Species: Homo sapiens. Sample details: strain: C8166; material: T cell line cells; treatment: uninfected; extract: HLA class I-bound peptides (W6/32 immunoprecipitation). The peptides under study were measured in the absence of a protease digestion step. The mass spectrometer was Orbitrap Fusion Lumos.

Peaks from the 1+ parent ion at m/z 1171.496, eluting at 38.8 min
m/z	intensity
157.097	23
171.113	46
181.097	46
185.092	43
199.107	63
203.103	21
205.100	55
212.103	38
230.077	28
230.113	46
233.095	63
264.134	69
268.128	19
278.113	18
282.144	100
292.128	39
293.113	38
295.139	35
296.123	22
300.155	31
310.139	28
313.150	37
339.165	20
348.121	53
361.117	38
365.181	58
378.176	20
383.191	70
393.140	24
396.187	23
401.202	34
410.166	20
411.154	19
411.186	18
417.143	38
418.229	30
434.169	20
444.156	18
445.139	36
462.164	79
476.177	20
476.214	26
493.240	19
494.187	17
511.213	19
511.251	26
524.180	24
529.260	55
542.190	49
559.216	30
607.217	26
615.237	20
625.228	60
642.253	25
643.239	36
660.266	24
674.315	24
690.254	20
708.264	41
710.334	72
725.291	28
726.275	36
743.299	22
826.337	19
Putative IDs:
1. TMDNPTTTQY	0.99
Calculated monoisotopic mass: 1170.4863 Da | Intensity explained: 42% | Bonds covered: 7 of 9 | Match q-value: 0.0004 | From protein: Dynein light chain roadblock-type 1 (DYNLRB1, Q9NP97) | Organism: Homo sapiens | Observed mass: 1170.489 Da
Peak assignments: 282.14 PTT-H2O internal | 462.16 b4 | 710.33 y6 | 233.10 b2 | 205.10 a2 | 529.26 PTTTQ internal | 348.12 b3 | 542.19 b5-NH3 | 292.13 y2-H2O | 361.12 MDN internal | 313.15 NPT internal | 643.24 b6-NH3 | 295.14 NPT-H2O internal | 401.20 PTTT internal | 300.16 PTT internal | 559.22 b5 | 310.14 y2 | 642.25 b6-H2O | 660.27 b6 | 743.30 b7-H2O | 434.17 a4 | 411.19 y3